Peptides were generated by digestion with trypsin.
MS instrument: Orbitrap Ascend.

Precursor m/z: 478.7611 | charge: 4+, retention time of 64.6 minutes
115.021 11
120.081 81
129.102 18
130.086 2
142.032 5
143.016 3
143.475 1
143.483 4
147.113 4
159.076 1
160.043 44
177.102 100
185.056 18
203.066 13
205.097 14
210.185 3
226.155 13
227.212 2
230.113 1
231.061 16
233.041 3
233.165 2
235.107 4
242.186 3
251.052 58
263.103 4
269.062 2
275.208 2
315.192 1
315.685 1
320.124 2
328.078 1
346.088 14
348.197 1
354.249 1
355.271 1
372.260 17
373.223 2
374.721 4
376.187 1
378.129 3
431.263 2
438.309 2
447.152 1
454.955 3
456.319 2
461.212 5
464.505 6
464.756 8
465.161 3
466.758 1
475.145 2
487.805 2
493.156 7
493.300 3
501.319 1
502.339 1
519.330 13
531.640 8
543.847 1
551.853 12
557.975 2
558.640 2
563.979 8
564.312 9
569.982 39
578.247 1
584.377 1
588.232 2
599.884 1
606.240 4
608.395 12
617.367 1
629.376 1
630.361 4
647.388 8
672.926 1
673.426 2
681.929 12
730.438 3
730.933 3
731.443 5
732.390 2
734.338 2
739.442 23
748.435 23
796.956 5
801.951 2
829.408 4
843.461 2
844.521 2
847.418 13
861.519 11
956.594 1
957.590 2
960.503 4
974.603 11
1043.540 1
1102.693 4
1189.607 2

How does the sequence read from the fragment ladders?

At charge 4+, a precursor m/z of 478.7611 gives a neutral mass of 1911.015 Da.

y ions, from the C-terminus, starting at water plus a proton (19.018):
y1 147.113: +128.095 = K
y2 275.208: +128.095 = K
y3 372.260: +97.052 = P
y4 519.330: +147.070 = F
y5 647.388: +128.058 = Q
y6 748.435: +101.047 = T
y7 861.519: +113.084 = L/I
y8 974.603: +113.084 = L/I
y9 1102.693: +128.090 = K
Interval from the last y ion to the full peptide (MH+): 809.33 = an unassigned stretch

b series | from N-terminus | start H+ (1.007):
b2 205.097: +204.090 = a gap that fits F + G (order open)
b3 320.124: +115.027 = D

b 320.124 plus y 1102.693 differs from the neutral mass plus two protons by 490.21 = an unassigned stretch

Putting the steps together: [204.090]D[490.21]KLLTQFPKK. This is not a full sequence. L stands for leucine or isoleucine, which have the same mass.

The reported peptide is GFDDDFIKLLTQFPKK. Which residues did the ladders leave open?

Gap 204.090 -> GF (204.090)
Gap 490.21 -> DDFI (490.206)
The whole peptide comes to 1911.014 Da, against 1911.015 measured.

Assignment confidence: 99%
Annotated peaks: 120.081 = immonium F, 129.102 = y1-H2O, 130.086 = y1-NH3, 147.113 = y1, 177.102 = a2, 203.066 = int DD-CO, 205.097 = b2, 226.155 = int PK, 230.113 = int TQ, 231.061 = int DD, 235.107 = int FD-CO, 242.186 = int IK, 263.103 = int FD, 275.208 = y2, 315.685 = y5-NH3 2+, 320.124 = b3, 346.088 = int DDD, 354.249 = y3-H2O, 355.271 = int IKL, 372.260 = y3, 373.223 = int FPK, 374.721 = y6 2+, 376.187 = int DFI, 378.129 = int FDD, 431.263 = y7 2+, 454.955 = y11 3+, 456.319 = int KLLT, 464.505 = y15 4+, 464.756 = y15 4+ isotope, 487.805 = y8 2+, 493.156 = int FDDD, 493.300 = y12 3+, 501.319 = y4-H2O, 502.339 = int FIKL, 519.330 = y4, 531.640 = y13 3+, 551.853 = y9 2+, 569.982 = y14 3+, 599.884 = y10-NH3 2+, 608.395 = y10 2+, 630.361 = y5-NH3, 647.388 = y5, 672.926 = y11-H2O 2+, 673.426 = y11-H2O 2+ isotope, 681.929 = y11 2+, 730.933 = y12-NH3 2+, 739.442 = y12 2+, 748.435 = y6, 796.956 = y13 2+, 861.519 = y7, 956.594 = y8-H2O, 974.603 = y8, 1102.693 = y9